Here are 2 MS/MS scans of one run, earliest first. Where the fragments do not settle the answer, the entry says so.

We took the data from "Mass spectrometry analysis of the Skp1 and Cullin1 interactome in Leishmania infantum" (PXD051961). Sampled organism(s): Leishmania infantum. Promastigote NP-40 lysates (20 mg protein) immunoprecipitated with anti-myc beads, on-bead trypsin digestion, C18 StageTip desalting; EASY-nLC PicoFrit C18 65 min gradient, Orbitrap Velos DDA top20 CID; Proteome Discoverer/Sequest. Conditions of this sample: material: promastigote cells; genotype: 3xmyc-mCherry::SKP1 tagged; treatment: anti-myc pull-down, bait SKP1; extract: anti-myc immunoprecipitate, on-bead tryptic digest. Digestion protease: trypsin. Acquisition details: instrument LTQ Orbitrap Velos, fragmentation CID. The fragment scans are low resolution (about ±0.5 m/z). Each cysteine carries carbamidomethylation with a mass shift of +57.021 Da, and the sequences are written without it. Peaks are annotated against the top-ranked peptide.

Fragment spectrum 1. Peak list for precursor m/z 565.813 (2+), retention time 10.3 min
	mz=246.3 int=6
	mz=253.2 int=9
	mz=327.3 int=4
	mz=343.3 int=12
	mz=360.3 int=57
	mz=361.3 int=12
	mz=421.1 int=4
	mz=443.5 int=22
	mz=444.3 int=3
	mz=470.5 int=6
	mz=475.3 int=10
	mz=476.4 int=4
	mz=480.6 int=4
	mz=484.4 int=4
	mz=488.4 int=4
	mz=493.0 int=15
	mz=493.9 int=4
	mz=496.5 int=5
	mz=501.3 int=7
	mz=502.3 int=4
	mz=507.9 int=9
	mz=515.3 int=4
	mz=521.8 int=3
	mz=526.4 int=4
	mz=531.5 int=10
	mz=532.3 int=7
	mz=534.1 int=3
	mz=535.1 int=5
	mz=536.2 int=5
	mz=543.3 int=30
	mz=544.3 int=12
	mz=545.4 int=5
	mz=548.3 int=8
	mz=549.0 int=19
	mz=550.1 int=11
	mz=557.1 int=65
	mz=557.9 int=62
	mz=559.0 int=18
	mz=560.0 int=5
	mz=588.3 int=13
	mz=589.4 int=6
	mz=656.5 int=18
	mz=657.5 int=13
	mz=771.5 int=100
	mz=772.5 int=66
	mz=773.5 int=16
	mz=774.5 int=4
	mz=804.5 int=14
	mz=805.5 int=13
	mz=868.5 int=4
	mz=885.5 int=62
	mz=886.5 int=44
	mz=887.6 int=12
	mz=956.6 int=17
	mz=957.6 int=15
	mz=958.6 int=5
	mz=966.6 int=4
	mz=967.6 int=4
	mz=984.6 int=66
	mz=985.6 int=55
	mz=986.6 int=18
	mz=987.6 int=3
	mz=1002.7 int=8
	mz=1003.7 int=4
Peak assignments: no assignments
Best candidate: no peptide assigned
Observed mass: 1129.611 Da

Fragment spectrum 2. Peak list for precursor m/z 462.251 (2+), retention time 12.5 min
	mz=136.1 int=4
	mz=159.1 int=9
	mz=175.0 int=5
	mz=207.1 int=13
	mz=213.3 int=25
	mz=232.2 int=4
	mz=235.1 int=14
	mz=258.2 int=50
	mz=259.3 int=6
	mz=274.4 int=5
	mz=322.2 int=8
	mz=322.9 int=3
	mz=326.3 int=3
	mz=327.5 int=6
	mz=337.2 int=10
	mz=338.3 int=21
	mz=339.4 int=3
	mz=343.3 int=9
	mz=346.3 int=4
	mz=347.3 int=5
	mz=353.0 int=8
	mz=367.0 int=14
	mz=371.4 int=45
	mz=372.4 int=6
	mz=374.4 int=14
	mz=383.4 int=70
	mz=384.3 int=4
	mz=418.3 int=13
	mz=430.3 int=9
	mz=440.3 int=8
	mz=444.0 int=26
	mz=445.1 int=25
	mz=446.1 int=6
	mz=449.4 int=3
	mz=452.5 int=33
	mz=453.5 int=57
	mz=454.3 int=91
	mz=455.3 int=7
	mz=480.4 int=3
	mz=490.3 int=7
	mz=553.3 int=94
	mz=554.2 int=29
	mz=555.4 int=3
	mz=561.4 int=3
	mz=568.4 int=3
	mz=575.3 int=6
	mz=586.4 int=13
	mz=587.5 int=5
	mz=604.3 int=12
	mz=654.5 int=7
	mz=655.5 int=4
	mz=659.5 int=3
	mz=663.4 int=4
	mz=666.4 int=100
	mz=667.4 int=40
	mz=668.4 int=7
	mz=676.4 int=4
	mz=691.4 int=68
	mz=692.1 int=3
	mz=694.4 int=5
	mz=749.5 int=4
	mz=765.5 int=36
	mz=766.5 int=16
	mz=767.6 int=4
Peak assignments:
175.0	y1 +R
338.3	y2 +Y
553.3	y4 +SQ
666.4	y5 +L
765.5	y6 +V
383.4	y6^2
159.1	b2 +SA
258.2	b3 +V
371.4	b4 +L
586.4	b6 +SQ
749.5	b7 +Y
374.4	y6-H2O^2
440.3	b5-H2O
568.4	b6-H2O
343.3	a4
430.3	a5
453.5	parent-H2O^2
136.1	imm(Y)
372.4	b4 M+1
554.2	y4 M+1
587.5	b6 M+1
667.4	y5 M+1
766.5	y6 M+1
Best candidate: SAVLSQYR
Match confidence: fairly confident
Matched intensity: 57%
Bonds covered: 5 of 7
Observed mass: 922.487 Da